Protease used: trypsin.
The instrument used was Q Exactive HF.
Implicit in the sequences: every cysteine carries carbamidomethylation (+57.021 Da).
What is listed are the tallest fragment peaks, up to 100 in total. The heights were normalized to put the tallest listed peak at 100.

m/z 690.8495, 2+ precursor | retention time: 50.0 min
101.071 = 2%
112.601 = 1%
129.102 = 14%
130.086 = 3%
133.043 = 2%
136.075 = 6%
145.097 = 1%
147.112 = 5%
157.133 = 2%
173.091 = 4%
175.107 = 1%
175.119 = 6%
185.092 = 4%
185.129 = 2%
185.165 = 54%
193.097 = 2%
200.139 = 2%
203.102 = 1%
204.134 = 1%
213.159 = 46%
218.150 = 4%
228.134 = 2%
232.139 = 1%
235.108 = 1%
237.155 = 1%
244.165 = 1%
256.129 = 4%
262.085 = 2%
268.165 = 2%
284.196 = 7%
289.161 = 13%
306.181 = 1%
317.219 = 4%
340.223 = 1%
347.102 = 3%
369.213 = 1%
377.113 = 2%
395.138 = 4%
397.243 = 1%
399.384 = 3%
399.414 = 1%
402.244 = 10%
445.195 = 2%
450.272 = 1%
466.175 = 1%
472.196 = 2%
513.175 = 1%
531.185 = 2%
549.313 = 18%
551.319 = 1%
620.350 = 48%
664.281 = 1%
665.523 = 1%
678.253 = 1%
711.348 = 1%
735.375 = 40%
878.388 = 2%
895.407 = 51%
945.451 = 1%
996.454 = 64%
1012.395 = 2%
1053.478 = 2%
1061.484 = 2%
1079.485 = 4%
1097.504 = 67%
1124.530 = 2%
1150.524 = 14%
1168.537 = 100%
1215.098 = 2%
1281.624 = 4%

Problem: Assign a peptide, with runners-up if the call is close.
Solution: VLATTCDAFLGGR
Certainty: confident, 99%

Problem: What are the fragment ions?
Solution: 175.12 y1, 232.14 y2, 289.16 y3, 402.24 y4, 549.31 y5, 620.35 y6, 735.38 y7, 895.41 y8, 996.45 y9, 1097.50 y10, 1168.54 y11, 1281.62 y12, 213.16 b2, 284.20 b3, 878.39 y8-17, 1079.49 y10-18, 1150.52 y11-18, 185.17 a2, 145.10 int. AT-28, 157.13 int. LA-28, 173.09 int. AT, 175.11 int. TT-28, 185.09 int. TT-18, 185.13 int. LA, 203.10 int. TT, 228.13 int. LGG, 262.09 int. TC, 347.10 int. CDA, 377.11 int. TCD, 133.04 imm(C(cam))
Probable second peptide in the scan: EDHSDVSNQLYACYAIGK, charge 3, m/z 690.64; its peaks: 147.11 y1, 204.13 y2, 317.22 y3, 551.32 y5, 711.35 y6, 945.45 y8, 1012.40 b9